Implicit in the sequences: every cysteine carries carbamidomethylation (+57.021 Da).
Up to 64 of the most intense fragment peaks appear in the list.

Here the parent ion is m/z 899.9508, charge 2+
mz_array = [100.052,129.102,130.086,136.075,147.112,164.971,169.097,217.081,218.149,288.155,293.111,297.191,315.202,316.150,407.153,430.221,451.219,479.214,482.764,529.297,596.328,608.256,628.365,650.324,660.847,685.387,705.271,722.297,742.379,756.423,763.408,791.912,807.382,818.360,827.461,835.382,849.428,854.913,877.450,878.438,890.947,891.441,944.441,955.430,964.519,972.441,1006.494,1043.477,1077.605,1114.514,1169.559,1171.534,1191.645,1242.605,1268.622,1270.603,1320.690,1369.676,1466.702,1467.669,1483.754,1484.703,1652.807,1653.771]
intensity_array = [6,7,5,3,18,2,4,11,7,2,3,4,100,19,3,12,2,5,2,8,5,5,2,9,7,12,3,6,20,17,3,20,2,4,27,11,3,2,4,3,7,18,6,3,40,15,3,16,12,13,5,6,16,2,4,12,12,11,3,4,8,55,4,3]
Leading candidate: TDVYENLHAAGVVDPAK (confident)
PTMs: none
Chemical formula: C79H123N21O27
Theoretical neutral mass: 1797.8897 Da
Precursor error: -1.5 ppm
Stretches of unproven order: none
Interpreted peaks: 147.11 -> y1; 218.15 -> y2; 315.20 -> y3; 529.30 -> y5; 628.37 -> y6; 685.39 -> y7; 756.42 -> y8; 827.46 -> y9; 964.52 -> y10; 482.76 -> y10^2; 1077.61 -> y11; 1191.65 -> y12; 596.33 -> y12^2; 1320.69 -> y13; 660.85 -> y13^2; 1483.75 -> y14; 742.38 -> y14^2; 791.91 -> y15^2; 849.43 -> y16^2; 217.08 -> b2; 316.15 -> b3; 479.21 -> b4; 608.26 -> b5; 722.30 -> b6; 835.38 -> b7; 972.44 -> b8; 1043.48 -> b9; 1114.51 -> b10; 1171.53 -> b11; 1270.60 -> b12; 1369.68 -> b13; 1484.70 -> b14; 129.10 -> y1-H2O; 130.09 -> y1-NH3; 297.19 -> y3-H2O; 705.27 -> b6-NH3; 818.36 -> b7-NH3; 1467.67 -> b14-NH3; 288.16 -> a3; 451.22 -> a4; 807.38 -> a7; 944.44 -> a8; 1242.61 -> a12; 890.95 -> precursor-H2O^2; 891.44 -> precursor-NH3^2; 169.10 -> internal PA; 293.11 -> internal YE; 407.15 -> internal YEN; 136.08 -> immonium Y

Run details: Protease for the digest: trypsin. Acquisition: HCD on Orbitrap Exploris 480.